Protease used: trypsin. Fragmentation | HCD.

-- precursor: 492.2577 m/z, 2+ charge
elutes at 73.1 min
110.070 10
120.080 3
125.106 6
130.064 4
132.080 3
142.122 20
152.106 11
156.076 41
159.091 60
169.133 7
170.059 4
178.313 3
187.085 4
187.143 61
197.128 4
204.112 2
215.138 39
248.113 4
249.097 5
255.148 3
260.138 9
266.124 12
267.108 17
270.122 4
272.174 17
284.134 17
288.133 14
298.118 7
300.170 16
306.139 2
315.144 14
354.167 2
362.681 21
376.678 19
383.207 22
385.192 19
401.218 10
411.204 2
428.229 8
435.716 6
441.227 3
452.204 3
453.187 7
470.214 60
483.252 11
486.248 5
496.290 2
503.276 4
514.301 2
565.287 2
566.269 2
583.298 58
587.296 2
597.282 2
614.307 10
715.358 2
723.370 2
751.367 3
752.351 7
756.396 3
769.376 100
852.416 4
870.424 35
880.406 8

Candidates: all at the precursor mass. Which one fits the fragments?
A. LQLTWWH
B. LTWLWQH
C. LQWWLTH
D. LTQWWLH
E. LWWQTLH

Candidate B: LTWLWQH. Matches (b and y ions) = 4 for A, 11 for B, 5 for C, 7 for D and 7 for E.

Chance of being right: 0.99
Interpreted peaks:
769.376 → y5
187.143 → a2
470.214 → y3
159.091 → imm(W)
583.298 → y4
156.076 → y1
215.138 → b2
870.424 → y6
383.207 → b3-H2O
376.678 → y5-NH3²⁺
385.192 → y5²⁺
267.108 → y2-NH3
284.134 → y2
272.174 → internal WL-CO
300.170 → internal WL
288.133 → internal TW
315.144 → internal WQ
266.124 → y2-H2O
483.252 → p-H2O²⁺
401.218 → b3
614.307 → internal WLWQ
110.070 → imm(H)
260.138 → internal TW-CO
428.229 → internal LWQ
752.351 → y5-NH3
453.187 → y3-NH3
435.716 → y6²⁺
486.248 → internal WLW
197.128 → b2-H2O
852.416 → y6-H2O
270.122 → internal TW-H2O
452.204 → y3-H2O
587.296 → internal TWLW
566.269 → y4-NH3
496.290 → b4-H2O
565.287 → y4-H2O
514.301 → b4